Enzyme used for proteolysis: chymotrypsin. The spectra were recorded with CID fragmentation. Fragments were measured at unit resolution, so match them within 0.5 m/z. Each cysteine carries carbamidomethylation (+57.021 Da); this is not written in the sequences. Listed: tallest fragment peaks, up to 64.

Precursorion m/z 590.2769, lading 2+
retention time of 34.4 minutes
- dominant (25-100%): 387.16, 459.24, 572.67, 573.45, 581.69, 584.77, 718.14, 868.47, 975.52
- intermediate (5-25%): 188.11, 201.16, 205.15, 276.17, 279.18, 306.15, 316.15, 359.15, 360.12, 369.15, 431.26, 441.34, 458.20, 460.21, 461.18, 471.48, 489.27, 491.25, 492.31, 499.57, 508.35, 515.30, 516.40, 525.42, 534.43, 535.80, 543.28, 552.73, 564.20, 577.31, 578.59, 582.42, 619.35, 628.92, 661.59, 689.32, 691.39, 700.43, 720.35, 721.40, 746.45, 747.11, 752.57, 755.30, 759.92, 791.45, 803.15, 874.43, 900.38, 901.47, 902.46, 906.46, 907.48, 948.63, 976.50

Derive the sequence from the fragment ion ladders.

Given a precursor m/z of 590.2769 and a charge of 2+, the neutral mass equals 1178.539 Da.

We read the y series from the C-terminus, starting from water plus a proton (19.018):
y1 205.15: +186.13 = W
y2 306.15: +101.00 = T
y4 491.25: +185.10 = a gap that fits A + N, or G + K/Q (order open)
y5 619.35: +128.10 = K/Q
y6 720.35: +101.00 = T
y7 791.45: +71.10 = A
y8 906.46: +115.01 = D
Last y ion to MH+: 273.09 = a gap that fits C(+57.02) + L/I, or S + W (order open)

b series, read from the N-terminus, beginning at a proton (1.007):
b(n) 460.21: +459.20 = a gap, not read here
b(n) 689.32: +229.11 = a gap that fits D + N, or K/Q + T (order open)
b(n) 874.43: +185.11 = a gap that fits A + N, or G + K/Q (order open)
b(n) 975.52: +101.09 = T
From the final b ion to the full peptide (MH+, water subtracted): 186.02 = W

Partial sequence: [273.09 Da]DAT(K/Q)[185.11 Da]TW.

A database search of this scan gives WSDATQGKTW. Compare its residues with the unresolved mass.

273.09 = WS (calculated 273.111)
185.11 = GK (calculated 185.116)
The peptide's calculated mass is 1178.536 Da.

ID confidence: high, 99%
Identified fragments: 205.15 -> y1, 306.15 -> y2, 491.25 -> y4, 619.35 -> y5, 720.35 -> y6, 791.45 -> y7, 906.46 -> y8, 460.21 -> b4, 689.32 -> b6, 874.43 -> b8, 975.52 -> b9, 543.28 -> b5-H2O, 581.69 -> prec-H2O++, 907.48 -> y8 isotope